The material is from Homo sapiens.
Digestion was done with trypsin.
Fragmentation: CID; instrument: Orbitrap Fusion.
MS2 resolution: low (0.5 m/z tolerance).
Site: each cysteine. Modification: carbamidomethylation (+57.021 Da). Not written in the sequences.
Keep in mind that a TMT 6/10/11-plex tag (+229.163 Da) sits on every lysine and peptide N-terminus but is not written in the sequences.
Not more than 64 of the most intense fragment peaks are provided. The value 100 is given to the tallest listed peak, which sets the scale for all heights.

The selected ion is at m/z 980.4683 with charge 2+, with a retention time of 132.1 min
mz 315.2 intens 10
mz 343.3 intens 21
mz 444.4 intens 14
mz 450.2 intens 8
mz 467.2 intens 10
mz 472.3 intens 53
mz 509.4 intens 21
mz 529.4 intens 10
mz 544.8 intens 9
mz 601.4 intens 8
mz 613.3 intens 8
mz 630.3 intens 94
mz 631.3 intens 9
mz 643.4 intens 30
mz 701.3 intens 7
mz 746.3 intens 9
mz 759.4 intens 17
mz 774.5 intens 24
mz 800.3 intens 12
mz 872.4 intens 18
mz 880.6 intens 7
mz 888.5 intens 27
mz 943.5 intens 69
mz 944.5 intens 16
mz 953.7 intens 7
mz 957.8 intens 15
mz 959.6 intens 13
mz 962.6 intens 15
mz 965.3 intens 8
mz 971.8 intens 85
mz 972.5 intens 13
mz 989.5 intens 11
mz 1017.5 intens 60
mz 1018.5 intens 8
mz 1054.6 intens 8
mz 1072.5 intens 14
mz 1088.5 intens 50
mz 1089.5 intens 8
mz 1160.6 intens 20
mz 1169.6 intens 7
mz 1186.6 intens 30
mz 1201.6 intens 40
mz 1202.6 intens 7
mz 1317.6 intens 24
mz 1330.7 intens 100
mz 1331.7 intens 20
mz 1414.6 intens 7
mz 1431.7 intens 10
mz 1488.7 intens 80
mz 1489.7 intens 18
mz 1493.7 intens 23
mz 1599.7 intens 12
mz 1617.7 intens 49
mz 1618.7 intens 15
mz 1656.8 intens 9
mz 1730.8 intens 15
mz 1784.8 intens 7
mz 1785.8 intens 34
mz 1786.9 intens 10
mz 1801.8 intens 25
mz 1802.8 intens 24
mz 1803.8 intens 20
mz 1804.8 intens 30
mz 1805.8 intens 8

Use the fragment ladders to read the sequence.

The precursor, m/z 980.4683 with charge state 2+, has neutral mass 1958.922 Da.

The y series is read from the C-terminus and starts from water plus a proton (19.018):
y? 467.2: +448.2 = a stretch of undetermined residues
y? 630.3: +163.1 = Y
y? 759.4: +129.1 = E
y? 872.4: +113.0 = L/I
y? 943.5: +71.1 = A
y? 1072.5: +129.0 = E
y? 1186.6: +114.1 = N
y? 1317.6: +131.0 = M
y? 1431.7: +114.1 = N
y? 1488.7: +57.0 = G
y? 1617.7: +129.0 = E
From the final y ion to the full peptide (MH+): 342.2 = L/I with the terminal +229.16

b ladder, starting at 1.007 for a proton, read from the N-terminus:
b1 343.3: +342.3 = L/I with the terminal +229.16
b2 472.3: +129.0 = E
b3 529.4: +57.1 = G
b4 643.4: +114.0 = N
b5 774.5: +131.1 = M
b6 888.5: +114.0 = N
b7 1017.5: +129.0 = E
b8 1088.5: +71.0 = A
b9 1201.6: +113.1 = L/I
b10 1330.7: +129.1 = E
b11 1493.7: +163.0 = Y
b12 1656.8: +163.1 = Y
b13 1785.8: +129.0 = E
Going from the last b ion to the whole peptide (MH+ minus water): 156.1 = R

The match is LEGNMNEALEYYER (calculated mass 1958.925 Da). Note that the steps do not separate L from I.

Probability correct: 99%
Peak labels: 467.2 (y3) | 630.3 (y4) | 759.4 (y5) | 872.4 (y6) | 943.5 (y7) | 1072.5 (y8) | 1186.6 (y9) | 1317.6 (y10) | 1431.7 (y11) | 1488.7 (y12) | 1617.7 (y13) | 343.3 (b1) | 472.3 (b2) | 529.4 (b3) | 643.4 (b4) | 774.5 (b5) | 888.5 (b6) | 1017.5 (b7) | 1088.5 (b8) | 1201.6 (b9) | 1330.7 (b10) | 1493.7 (b11) | 1656.8 (b12) | 1785.8 (b13) | 450.2 (y3-NH3) | 613.3 (y4-NH3) | 1054.6 (y8-H2O) | 1169.6 (y9-NH3) | 1414.6 (y11-NH3) | 1599.7 (y13-H2O) | 800.3 (y13-H2O²⁺) | 315.2 (a1) | 444.4 (a2) | 746.3 (a5) | 989.5 (a7) | 971.8 (precursor-H2O²⁺) | 631.3 (y4 13C) | 944.5 (y7 13C) | 1018.5 (b7 13C) | 1089.5 (b8 13C) | 1202.6 (b9 13C) | 1331.7 (b10 13C) | 1489.7 (y12 13C) | 1618.7 (y13 13C) | 1786.9 (b13 13C)